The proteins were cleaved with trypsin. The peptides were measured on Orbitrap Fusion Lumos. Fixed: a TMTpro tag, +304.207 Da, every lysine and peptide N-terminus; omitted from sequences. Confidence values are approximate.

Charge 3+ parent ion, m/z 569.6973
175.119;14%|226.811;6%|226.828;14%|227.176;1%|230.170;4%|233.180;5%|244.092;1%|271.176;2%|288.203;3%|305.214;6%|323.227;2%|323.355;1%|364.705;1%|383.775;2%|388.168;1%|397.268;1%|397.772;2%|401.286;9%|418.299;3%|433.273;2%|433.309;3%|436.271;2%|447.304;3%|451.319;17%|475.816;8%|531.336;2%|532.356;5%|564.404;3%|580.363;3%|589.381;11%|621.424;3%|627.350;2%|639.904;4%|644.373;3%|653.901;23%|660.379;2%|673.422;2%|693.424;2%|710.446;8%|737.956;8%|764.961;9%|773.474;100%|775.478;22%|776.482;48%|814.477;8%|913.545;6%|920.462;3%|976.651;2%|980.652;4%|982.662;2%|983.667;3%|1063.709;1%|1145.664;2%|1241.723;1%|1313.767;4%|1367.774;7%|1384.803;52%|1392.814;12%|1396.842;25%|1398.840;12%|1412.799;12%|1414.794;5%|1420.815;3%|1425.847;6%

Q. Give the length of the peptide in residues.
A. A total of 10 residues.

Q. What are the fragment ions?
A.
653.90 b7^2
175.12 y1
589.38 b6^2
401.29 y3
814.48 y7
710.45 b8^2
475.82 b4^2
305.21 cleaved tag
913.55 y8
532.36 b5^2
288.20 y2
447.30 b3^2
644.37 y5
627.35 y5-17
673.42 y9^2
271.18 y2-17
397.77 b2^2
1063.71 b5

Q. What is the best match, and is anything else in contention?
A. GKVGINELLR [very strong, 99%]